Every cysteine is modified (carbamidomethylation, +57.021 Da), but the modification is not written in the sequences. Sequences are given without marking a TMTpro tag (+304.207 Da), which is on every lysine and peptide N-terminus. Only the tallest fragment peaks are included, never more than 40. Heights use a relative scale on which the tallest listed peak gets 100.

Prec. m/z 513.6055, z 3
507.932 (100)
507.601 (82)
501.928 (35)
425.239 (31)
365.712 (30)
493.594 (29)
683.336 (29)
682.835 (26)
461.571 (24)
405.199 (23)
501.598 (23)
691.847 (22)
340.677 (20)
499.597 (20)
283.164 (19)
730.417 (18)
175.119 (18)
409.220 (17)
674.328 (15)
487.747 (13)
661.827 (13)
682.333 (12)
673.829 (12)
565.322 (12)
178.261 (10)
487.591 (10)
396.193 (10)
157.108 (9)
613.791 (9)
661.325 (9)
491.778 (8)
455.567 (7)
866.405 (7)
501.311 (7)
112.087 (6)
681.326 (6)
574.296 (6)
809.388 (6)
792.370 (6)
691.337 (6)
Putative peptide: RGPDEDRFSR [very strong, 99%]
Formula: C58[13C]7H104N20[15N]2O21 | Explained intensity: 54% | Species: Mus musculus | Precursor neutral mass: 1537.795 Da | Stretches of unproven order: R1-D4, F8-S9
Fragment assignments: 507.93 -> precursor-NH3+++ | 507.60 -> precursor-H2O+++ | 365.71 -> b(4)++ | 405.20 -> y(6)++ | 340.68 -> y(5)++ | 283.16 -> y(4)++ | 730.42 -> b(4) | 175.12 -> y(1) | 409.22 -> y(3) | 674.33 -> b(9)-NH3++ | 487.75 -> b(6)++ | 565.32 -> y(4) | 396.19 -> y(6)-H2O++ | 157.11 -> y(1)-H2O | 501.31 -> b(2)-NH3 | 112.09 -> immonium R-NH3 | 809.39 -> y(6) | 792.37 -> y(6)-NH3

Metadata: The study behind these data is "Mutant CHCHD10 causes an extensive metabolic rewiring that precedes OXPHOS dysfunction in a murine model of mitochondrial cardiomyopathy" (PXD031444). The sample was obtained from Mus musculus. Digestion enzyme: trypsin. Data were collected with HCD fragmentation on Orbitrap Fusion Lumos.